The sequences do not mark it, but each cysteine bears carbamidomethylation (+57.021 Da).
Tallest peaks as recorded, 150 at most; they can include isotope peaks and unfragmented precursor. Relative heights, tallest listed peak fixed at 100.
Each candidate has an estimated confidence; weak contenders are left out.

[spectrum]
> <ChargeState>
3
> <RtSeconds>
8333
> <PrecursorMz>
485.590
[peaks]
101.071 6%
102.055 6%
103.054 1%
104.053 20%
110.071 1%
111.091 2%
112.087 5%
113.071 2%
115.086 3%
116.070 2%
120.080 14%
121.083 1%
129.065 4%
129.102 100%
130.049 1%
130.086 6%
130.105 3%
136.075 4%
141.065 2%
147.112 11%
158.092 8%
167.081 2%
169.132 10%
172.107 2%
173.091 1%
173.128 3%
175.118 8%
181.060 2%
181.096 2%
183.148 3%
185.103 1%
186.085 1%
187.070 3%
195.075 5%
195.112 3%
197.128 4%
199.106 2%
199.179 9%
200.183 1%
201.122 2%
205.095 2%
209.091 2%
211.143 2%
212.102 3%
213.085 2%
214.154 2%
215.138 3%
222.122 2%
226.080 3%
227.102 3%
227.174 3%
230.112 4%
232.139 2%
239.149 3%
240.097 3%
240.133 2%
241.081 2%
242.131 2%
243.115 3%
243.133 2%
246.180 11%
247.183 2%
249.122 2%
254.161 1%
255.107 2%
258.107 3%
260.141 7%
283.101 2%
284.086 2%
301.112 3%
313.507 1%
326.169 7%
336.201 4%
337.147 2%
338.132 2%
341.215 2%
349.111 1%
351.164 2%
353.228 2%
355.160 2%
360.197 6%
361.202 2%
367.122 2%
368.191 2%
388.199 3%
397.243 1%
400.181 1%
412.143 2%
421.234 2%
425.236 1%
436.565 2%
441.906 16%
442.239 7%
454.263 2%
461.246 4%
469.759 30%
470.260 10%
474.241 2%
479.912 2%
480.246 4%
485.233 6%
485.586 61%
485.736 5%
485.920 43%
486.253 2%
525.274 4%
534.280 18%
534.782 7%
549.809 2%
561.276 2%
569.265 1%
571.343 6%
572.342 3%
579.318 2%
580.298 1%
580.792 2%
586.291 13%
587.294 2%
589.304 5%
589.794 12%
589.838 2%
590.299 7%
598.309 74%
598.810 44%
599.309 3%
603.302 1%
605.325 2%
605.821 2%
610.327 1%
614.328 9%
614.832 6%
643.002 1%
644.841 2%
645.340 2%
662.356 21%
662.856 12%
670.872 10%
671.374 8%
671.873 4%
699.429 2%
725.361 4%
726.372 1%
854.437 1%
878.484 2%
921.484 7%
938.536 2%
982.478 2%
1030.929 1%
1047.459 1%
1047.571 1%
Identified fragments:
101.071: imm(Q)
102.055: imm(E)
104.053: imm(M)
112.087: imm(R-NH3)
158.092: y1-NH3
169.132: int(PV-CO)
175.118: y1
186.085: int(QG)
197.128: int(PV)
199.106: int(EP-CO)
209.091: int(EP-H2O)
227.102: int(EP)
230.112: int(QE-CO)
232.139: y2
240.097: int(QE-H2O)
242.131: b2-H2O
243.115: b2-NH3
254.161: int(RP)
258.107: int(QE)
260.141: b2
326.169: int(EPV)
337.147: int(QEP-H2O)
353.228: int(PVR)
355.160: int(QEP)
360.197: y3
361.202: y3 M+1
388.199: b3
421.234: y7++
441.906: y11+++
442.239: y11+++ M+1
461.246: y8-NH3++
469.759: y8++
470.260: y8++ M+1
479.912: precursor-NH3+++
480.246: precursor-NH3+++ M+1
485.586: precursor+++
485.920: precursor+++ M+1
486.253: precursor+++ M+2
525.274: y9-H2O++
534.280: y9++
534.782: y9++ M+1
569.265: y5-NH3
579.318: int(PVRPE)
586.291: y5
587.294: y5 M+1
589.304: y10-H2O++
589.794: y10-NH3++
590.299: y10-NH3++ M+1
598.309: y10++
598.810: y10++ M+1
599.309: y10++ M+2
603.302: b10-H2O++
662.356: y11++
662.856: y11++ M+1
725.361: y6-NH3
921.484: y8-NH3
Proposed sequence: MKQEPVRPEQGR
Conf.: confident, 99%
Modified residues: none
Measured neutral mass: 1453.748 Da
Order not fixed by the main ion series: V6-R7, P8-E9

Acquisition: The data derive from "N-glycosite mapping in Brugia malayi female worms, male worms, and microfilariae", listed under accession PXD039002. Biological source: Brugia malayi. Sample details: material: whole worms; time: adult male; treatment: PNGase F deglycosylation in 18O water; extract: total tryptic peptides (no enrichment). Protease: trypsin. Mass spectrometer: Q Exactive.